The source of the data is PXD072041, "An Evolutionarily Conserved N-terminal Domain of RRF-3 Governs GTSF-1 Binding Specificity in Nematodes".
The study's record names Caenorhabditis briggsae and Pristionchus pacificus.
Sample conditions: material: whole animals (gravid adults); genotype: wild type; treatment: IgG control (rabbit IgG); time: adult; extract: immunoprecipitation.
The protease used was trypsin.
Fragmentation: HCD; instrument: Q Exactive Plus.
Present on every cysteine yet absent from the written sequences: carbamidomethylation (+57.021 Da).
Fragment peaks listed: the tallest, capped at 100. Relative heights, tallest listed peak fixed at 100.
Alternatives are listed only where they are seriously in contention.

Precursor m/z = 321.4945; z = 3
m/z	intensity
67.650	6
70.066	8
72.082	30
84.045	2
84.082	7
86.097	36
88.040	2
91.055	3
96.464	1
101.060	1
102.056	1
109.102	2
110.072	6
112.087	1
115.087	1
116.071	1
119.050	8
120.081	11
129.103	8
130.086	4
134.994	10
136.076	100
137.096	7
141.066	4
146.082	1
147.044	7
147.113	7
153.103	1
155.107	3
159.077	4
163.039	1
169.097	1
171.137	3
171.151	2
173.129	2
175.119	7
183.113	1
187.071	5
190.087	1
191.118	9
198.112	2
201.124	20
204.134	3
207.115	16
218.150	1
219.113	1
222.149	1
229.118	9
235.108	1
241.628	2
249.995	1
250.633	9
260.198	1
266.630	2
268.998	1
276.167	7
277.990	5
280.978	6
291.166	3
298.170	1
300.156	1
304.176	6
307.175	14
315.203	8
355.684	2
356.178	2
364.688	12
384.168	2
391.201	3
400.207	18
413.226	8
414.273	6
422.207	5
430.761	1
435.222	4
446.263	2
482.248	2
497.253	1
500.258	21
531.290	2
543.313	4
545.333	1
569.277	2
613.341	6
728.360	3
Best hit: YADLSHTR (confidence 99%)
PTMs: none
Elemental formula: C41H63N13O14
Precursor error: -0.1 ppm
Intensity explained: 59%
Bond coverage: 7 of 7
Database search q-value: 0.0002
Peak assignments: 86.097 = immonium L/I; 88.040 = immonium D; 110.072 = immonium H; 112.087 = immonium R-NH3; 136.076 = immonium Y; 159.077 = internal AD-CO; 173.129 = internal LS-CO; 175.119 = y1; 183.113 = internal LS-H2O; 187.071 = internal AD; 198.112 = y3-H2O++; 201.124 = internal LS; 207.115 = y3++; 229.118 = internal DL; 235.108 = b2; 241.628 = y4-H2O++; 250.633 = y4++; 276.167 = y2; 298.170 = y5-H2O++; 300.156 = internal ADL; 307.175 = y5++; 355.684 = y6-H2O++; 356.178 = y6-NH3++; 364.688 = y6++; 391.201 = y7-H2O++; 400.207 = y7++; 413.226 = y3; 482.248 = y4-H2O; 500.258 = y4; 613.341 = y5